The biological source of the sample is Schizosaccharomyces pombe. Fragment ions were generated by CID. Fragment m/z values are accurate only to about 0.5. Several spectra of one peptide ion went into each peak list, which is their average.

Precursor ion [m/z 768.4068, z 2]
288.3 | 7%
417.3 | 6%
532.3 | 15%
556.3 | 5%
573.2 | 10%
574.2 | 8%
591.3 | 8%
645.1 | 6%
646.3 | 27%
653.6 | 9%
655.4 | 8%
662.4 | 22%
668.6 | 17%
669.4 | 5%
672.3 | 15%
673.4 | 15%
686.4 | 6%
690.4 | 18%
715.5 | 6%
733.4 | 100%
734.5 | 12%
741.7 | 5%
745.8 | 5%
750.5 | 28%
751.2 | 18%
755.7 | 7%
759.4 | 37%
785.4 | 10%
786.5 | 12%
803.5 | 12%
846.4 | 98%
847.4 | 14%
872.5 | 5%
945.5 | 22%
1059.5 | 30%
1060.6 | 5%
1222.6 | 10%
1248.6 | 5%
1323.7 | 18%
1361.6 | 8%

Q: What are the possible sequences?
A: LVTYNVLSNDELR
Probability: 99%

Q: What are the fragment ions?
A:
* 288.3 = y2
* 417.3 = y3
* 532.3 = y4
* 646.3 = y5
* 733.4 = y6
* 846.4 = y7
* 945.5 = y8
* 1059.5 = y9
* 1222.6 = y10
* 1323.7 = y11
* 591.3 = b5
* 690.4 = b6
* 803.5 = b7
* 1248.6 = b11
* 1361.6 = b12
* 573.2 = b5-H2O
* 672.3 = b6-H2O
* 673.4 = b6-NH3
* 785.4 = b7-H2O
* 786.5 = b7-NH3
* 872.5 = b8-H2O
* 662.4 = y11^2 or a6
* 759.4 = precursor-H2O^2
* 734.5 = y6 iso1
* 847.4 = y7 iso1
* 1060.6 = y9 iso1

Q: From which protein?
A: Monothiol glutaredoxin-5, mitochondrial (grx5, Q9HDW8), residues 71 to 83.